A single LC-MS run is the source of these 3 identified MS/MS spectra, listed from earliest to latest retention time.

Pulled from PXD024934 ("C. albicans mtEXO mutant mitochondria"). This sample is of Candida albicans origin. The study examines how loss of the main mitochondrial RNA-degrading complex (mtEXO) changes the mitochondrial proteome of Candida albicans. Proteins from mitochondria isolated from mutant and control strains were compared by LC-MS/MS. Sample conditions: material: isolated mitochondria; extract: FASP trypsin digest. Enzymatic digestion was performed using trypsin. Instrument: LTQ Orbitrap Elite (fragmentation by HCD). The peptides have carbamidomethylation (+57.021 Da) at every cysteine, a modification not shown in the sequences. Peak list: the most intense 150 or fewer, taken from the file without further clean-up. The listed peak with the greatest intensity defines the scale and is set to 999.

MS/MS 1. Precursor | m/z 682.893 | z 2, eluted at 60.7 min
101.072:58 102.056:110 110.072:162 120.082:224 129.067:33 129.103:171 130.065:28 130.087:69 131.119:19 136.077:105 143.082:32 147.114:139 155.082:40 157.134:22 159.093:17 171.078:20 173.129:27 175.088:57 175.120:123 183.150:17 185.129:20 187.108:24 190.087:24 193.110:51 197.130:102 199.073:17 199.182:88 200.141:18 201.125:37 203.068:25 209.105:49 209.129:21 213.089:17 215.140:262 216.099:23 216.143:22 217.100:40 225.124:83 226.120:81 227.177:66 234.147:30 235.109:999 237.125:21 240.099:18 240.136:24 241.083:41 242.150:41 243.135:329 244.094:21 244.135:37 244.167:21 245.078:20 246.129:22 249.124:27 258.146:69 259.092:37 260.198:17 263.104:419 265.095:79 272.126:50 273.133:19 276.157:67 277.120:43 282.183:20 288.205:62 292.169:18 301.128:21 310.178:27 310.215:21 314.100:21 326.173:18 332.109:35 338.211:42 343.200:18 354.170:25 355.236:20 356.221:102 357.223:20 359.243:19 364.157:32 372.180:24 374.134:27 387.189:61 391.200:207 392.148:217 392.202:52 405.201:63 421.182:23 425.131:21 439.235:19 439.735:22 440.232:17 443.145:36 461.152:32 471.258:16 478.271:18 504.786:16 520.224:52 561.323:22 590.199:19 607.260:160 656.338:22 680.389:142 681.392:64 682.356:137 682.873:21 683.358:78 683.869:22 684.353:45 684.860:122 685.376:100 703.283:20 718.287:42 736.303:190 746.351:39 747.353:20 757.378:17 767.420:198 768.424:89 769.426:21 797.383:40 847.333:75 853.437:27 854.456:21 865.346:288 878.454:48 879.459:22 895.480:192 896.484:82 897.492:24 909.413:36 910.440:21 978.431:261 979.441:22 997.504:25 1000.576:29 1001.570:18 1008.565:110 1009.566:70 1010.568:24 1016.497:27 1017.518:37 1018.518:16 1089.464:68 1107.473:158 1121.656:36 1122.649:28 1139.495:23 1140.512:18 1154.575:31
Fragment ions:
101.072 imm Q
102.056 a1+
110.072 imm H
175.120 y1+
215.140 a2+
216.143 a2+ isotope
225.124 b2-H2O+
243.135 b2+
272.126 int SPS
288.205 y2+
338.211 b3-H2O+
355.236 int LLQ
356.221 b3+
357.223 b3+ isotope
359.243 y3+
439.235 y8-H2O++
439.735 y8-NH3++
440.232 y8-NH3++ isotope
504.786 y9++
561.323 y10++
680.389 y6+
681.392 y6+ isotope
767.420 y7+
768.424 y7+ isotope
769.426 y7+ 2nd isotope
878.454 y8-NH3+
879.459 y8-NH3+ isotope
895.480 y8+
896.484 y8+ isotope
897.492 y8+ 2nd isotope
1008.565 y9+
1009.566 y9+ isotope
1010.568 y9+ 2nd isotope
1121.656 y10+
1122.649 y10+ isotope
Suggested sequence: ELLLQSPSHAIR with an M+1 precursor
Posterior probability: 99%
Calculated mass: 1362.7619 Da

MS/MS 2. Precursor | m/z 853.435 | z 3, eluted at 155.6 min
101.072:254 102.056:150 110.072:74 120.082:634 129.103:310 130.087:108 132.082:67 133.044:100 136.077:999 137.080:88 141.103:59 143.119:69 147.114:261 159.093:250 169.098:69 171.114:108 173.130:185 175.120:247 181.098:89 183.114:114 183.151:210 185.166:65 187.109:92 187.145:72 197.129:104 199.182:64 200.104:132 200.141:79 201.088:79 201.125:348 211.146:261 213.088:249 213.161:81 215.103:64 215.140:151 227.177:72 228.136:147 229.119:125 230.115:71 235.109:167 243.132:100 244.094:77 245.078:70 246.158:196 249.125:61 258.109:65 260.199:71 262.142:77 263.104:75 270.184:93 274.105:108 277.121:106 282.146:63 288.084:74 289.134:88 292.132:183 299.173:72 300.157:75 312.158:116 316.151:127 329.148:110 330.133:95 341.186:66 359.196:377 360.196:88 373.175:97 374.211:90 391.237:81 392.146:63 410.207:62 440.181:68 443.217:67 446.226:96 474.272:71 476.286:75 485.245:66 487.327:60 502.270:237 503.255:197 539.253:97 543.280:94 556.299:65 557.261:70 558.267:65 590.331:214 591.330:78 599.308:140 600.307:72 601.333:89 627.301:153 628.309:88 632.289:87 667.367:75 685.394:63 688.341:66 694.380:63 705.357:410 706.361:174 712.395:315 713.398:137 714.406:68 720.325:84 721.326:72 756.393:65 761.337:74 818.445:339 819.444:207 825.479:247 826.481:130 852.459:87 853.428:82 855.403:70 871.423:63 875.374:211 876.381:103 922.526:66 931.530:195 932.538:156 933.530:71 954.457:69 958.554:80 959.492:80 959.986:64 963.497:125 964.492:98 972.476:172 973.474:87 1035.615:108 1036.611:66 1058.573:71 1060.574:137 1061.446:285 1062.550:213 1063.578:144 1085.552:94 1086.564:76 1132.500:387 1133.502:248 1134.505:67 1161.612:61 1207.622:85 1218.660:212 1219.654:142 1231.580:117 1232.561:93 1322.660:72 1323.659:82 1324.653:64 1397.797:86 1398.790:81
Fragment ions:
101.072 imm Q
102.056 imm E
129.103 y1-H2O+
130.087 y1-NH3+
136.077 imm Y
137.080 imm Y isotope
143.119 a2+
147.114 y1+
159.093 imm W
171.114 b2+
215.103 y4-NH3++
228.136 int GVA
262.142 y2+
270.184 b3+
274.105 int EGS
282.146 int VAE-H2O
299.173 int QVA
300.157 int VAE
330.133 int AEE
341.186 y3-H2O+
359.196 y3+
360.196 y3+ isotope
374.211 int PLY
443.217 int AEEL
446.226 y4+
485.245 y5-H2O+
502.270 int PLYQ
503.255 y5+
599.308 b6+
600.307 b6+ isotope
632.289 y6+
694.380 b7-H2O+
712.395 b7+
713.398 b7+ isotope
714.406 b7+ 2nd isotope
761.337 y7+
825.479 b8+
826.481 b8+ isotope
875.374 y8+
876.381 y8+ isotope
922.526 b9+
1035.615 b10+
1036.611 b10+ isotope
1132.500 y10+
1133.502 y10+ isotope
1134.505 y10+ 2nd isotope
1231.580 y11+
Suggested sequence: IGVAEELIPLYQVAWNEEGSPDK with an M+1 precursor
Posterior probability: 95%
Calculated mass: 2556.2748 Da

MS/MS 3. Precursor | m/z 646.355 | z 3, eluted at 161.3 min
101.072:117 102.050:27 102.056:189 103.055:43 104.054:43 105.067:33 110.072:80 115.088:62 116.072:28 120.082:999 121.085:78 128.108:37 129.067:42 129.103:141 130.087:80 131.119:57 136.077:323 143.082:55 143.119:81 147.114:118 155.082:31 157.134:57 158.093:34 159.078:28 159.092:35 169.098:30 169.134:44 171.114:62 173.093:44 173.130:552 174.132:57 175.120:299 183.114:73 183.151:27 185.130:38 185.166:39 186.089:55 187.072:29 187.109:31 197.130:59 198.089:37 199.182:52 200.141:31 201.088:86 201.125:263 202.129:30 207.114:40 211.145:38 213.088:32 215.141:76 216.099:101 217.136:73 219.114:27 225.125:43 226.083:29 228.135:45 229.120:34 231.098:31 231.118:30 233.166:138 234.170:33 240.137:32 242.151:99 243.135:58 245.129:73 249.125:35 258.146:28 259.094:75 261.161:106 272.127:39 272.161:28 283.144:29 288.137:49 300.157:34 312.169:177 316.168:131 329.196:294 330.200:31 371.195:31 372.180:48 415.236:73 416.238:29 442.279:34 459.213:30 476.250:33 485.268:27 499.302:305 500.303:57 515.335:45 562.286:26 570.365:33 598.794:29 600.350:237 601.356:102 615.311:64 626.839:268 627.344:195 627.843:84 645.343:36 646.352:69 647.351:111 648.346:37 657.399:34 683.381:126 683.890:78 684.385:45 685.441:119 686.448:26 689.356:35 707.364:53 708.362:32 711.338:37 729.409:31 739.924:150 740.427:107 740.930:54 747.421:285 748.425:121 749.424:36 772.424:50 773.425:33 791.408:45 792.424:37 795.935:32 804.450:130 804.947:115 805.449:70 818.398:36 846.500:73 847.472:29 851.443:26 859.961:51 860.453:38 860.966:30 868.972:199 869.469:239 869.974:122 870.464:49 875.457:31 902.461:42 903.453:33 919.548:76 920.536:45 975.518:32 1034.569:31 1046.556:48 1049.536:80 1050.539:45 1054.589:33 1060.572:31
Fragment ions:
101.072 imm Q
102.056 imm E
120.082 imm F
121.085 imm F isotope
158.093 y1-NH3+
175.120 y1+
233.166 a2+
234.170 a2+ isotope
242.151 int AVA
261.161 b2+
272.161 int TGI
300.157 int VAE
312.169 y3-NH3+
316.168 int PFA
329.196 y3+
330.200 y3+ isotope
371.195 int AVAE
415.236 y8-NH3++
442.279 y4+
476.250 b4+
499.302 y5+
500.303 y5+ isotope
600.350 y6+
601.356 y6+ isotope
729.409 y7-H2O+
747.421 y7+
748.425 y7+ isotope
749.424 y7+ 2nd isotope
791.408 b7+
1046.556 y10+
Suggested sequence: FLSQPFAVAEVFTGIPGR with an M+1 precursor
Posterior probability: 90%
Calculated mass: 1935.0254 Da